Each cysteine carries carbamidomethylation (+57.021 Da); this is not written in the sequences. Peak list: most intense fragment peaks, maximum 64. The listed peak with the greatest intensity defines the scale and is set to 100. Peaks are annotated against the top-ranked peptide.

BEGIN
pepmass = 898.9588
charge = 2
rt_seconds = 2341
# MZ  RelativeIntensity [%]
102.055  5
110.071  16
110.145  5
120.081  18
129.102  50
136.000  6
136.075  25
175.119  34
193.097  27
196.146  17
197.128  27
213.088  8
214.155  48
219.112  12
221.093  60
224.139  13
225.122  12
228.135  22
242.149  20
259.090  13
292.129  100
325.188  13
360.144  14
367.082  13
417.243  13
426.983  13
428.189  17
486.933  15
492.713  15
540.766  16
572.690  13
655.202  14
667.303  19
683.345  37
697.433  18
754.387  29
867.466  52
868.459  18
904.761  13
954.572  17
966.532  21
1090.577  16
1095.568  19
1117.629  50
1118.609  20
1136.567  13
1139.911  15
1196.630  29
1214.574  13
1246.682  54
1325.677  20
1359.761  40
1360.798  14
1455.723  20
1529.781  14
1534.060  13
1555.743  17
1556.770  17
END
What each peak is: 175.119 is y(1) +R | 417.243 is y(3) +IE | 683.345 is y(5) +HE | 754.387 is y(6) +A | 867.466 is y(7) +L | 966.532 is y(8) +V | 1095.568 is y(9) +E | 1196.630 is y(10) +T | 1325.677 is y(11) +E | 1555.743 is y(13) +TE | 242.149 is b(2) +QL | 224.139 is b(2)-H2O | 225.122 is b(2)-NH3 | 325.188 is b(3)-H2O | 214.155 is a(2) | 102.055 is immonium E | 110.071 is immonium H
Shortlist:
#1 QLTEETEVLAHEIER: 0.99
Calculated mass: 1795.8952 Da
Explained intensity: 31%
Bond coverage: 10 of 14
Precursor neutral mass: 1795.903 Da

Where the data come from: Conditions of this sample: run type: standard. Ion dissociation was performed by HCD. The peptides are synthetic standards.